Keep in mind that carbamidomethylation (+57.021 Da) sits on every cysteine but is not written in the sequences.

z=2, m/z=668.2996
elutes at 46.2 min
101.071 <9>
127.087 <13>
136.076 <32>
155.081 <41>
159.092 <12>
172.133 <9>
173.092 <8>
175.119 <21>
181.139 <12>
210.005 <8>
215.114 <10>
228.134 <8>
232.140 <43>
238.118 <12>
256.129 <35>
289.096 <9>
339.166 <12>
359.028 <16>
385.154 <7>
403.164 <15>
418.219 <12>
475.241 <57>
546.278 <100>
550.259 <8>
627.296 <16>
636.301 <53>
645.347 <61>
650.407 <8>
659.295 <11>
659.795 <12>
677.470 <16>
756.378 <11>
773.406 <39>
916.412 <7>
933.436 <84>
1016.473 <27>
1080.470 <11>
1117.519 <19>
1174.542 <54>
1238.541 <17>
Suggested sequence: PGTM[Oxidation]CQVAGWGR
Confidence: near certain, 99%
PTMs: oxidation on M4
Formula: C55H86N18O17S2
Bond coverage: 11 of 11
Species: Homo sapiens
Measured neutral mass: 1334.585 Da
Annotated peaks: 101.071 Imm-Q | 127.087 a2 | 155.081 b2 | 159.092 Imm-W | 175.119 y1 | 215.114 y2-NH3 | 228.134 a3 | 232.140 y2 | 238.118 b3-H2O | 256.129 b3 | 289.096 int. CQ | 339.166 b4-CH4SO | 385.154 b4-H2O | 403.164 b4 | 418.219 y3 | 475.241 y4 | 546.278 y5 | 636.301 prec-CH4SO 2+ | 645.347 y6 | 659.295 prec-H2O 2+ | 659.795 prec-H2O 2+ isotope | 756.378 y7-NH3 | 773.406 y7 | 916.412 y8-NH3 | 933.436 y8 | 1016.473 y9-CH4SO | 1080.470 y9 | 1117.519 y10-CH4SO | 1174.542 y11-CH4SO | 1238.541 y11

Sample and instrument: The sample is from Homo sapiens. Conditions of this sample: material: T lymphocyte nuclei; extract: TiO2 phosphopeptide enrichment; silac mix: resting vs IL-2 stimulated 5 min. Enzyme: trypsin. Fragmentation used: HCD.